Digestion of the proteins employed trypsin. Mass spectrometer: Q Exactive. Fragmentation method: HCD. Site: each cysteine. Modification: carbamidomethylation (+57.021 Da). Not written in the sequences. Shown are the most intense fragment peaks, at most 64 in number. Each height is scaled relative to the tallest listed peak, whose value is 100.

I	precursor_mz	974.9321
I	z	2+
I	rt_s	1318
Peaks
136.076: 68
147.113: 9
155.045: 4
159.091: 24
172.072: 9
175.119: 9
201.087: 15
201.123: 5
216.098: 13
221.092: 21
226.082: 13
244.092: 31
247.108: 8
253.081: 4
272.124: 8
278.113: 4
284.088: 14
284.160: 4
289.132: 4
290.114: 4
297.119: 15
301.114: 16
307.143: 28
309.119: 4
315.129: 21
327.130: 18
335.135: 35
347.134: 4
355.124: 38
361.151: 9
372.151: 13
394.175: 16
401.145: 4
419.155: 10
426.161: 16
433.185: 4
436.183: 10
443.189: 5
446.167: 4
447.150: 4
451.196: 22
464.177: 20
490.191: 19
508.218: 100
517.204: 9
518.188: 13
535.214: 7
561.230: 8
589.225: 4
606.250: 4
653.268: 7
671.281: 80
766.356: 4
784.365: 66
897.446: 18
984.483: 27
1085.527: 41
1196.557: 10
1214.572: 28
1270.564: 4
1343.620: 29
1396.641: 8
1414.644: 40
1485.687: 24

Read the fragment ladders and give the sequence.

The precursor, m/z 974.9321 with charge state 2+, has neutral mass 1947.850 Da.

y series from the C-terminal end, starting value H2O + H+ (19.018):
y1 147.113: +128.095 = K
y2 307.143: +160.030 = C(+57.02)
y3 394.175: +87.032 = S
y4 451.196: +57.021 = G
y5 508.218: +57.022 = G
y6 671.281: +163.063 = Y
y7 784.365: +113.084 = L/I
y8 897.446: +113.081 = L/I
y9 984.483: +87.037 = S
y10 1085.527: +101.044 = T
y11 1214.572: +129.045 = E
y12 1343.620: +129.048 = E
y13 1414.644: +71.024 = A
y14 1485.687: +71.043 = A
The whole peptide (MH+) lies 463.17 above the last y ion, matching a gap that this step does not resolve

We read the b series from the N-terminus, starting from a proton (1.007):
b2 221.092: +220.085 = perhaps G + Y (order unknown)
b3 335.135: +114.043 = N
b4 464.177: +129.042 = E
b5 535.214: +71.037 = A
b6 606.250: +71.036 = A

What the steps support is [gap 220.085]NEAAEETSLLYGGSCK; they leave the rest open. Each L may be isoleucine.

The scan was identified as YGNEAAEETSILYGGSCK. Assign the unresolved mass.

YG accounts for the 220.085 gap (calc. 220.085).
Total: 1947.852 Da calculated, 1947.850 Da from the precursor.

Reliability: secure
Fragment assignments:
* 136.076 = immonium Y
* 147.113 = y1
* 172.072 = int(GN)
* 201.087 = int(EA)
* 201.123 = int(SI)
* 216.098 = int(NE-CO)
* 221.092 = b2
* 226.082 = int(NE-H2O)
* 244.092 = int(NE)
* 272.124 = int(EAA)
* 278.113 = int(YGG)
* 289.132 = y2-H2O
* 290.114 = y2-NH3
* 297.119 = int(NEA-H2O)
* 301.114 = int(GNE)
* 307.143 = y2
* 315.129 = int(NEA)
* 335.135 = b3
* 372.151 = int(GNEA)
* 394.175 = y3
* 433.185 = y4-H2O
* 436.183 = a4
* 446.167 = b4-H2O
* 447.150 = b4-NH3
* 451.196 = y4
* 464.177 = b4
* 508.218 = y5
* 517.204 = b5-H2O
* 518.188 = b5-NH3
* 535.214 = b5
* 589.225 = b6-NH3
* 606.250 = b6
* 653.268 = y6-H2O
* 671.281 = y6
* 766.356 = y7-H2O
* 784.365 = y7
* 897.446 = y8
* 984.483 = y9
* 1085.527 = y10
* 1196.557 = y11-H2O
* 1214.572 = y11
* 1343.620 = y12
* 1396.641 = y13-H2O
* 1414.644 = y13
* 1485.687 = y14